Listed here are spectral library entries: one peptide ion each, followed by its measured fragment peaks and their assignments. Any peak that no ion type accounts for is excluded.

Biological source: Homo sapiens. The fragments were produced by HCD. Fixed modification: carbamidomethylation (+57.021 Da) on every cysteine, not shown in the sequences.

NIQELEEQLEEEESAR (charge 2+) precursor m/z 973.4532
    101.071 ... 31 "immonium Q"
    175.119 ... 34 "y1"
    200.139 ... 100 "a2"
    228.134 ... 39 "b2"
    243.134 ... 18 "int EL"
    258.108 ... 55 "int QE"
    333.189 ... 12 "y3"
    356.194 ... 33 "b3"
    462.229 ... 26 "y4"
    485.234 ... 40 "b4"
    720.312 ... 32 "y6"
    849.360 ... 53 "y7"
    850.890 ... 12 "y14-H2O 2+"
    962.444 ... 51 "y8"
    1072.483 ... 19 "y9-H2O"
    1090.502 ... 45 "y9"
    1219.542 ... 61 "y10"
    1348.585 ... 79 "y11"
    1461.664 ... 33 "y12"
    1590.705 ... 39 "y13"
    1701.747 ... 12 "y14-NH3"
    1718.773 ... 14 "y14"
How sure: 99%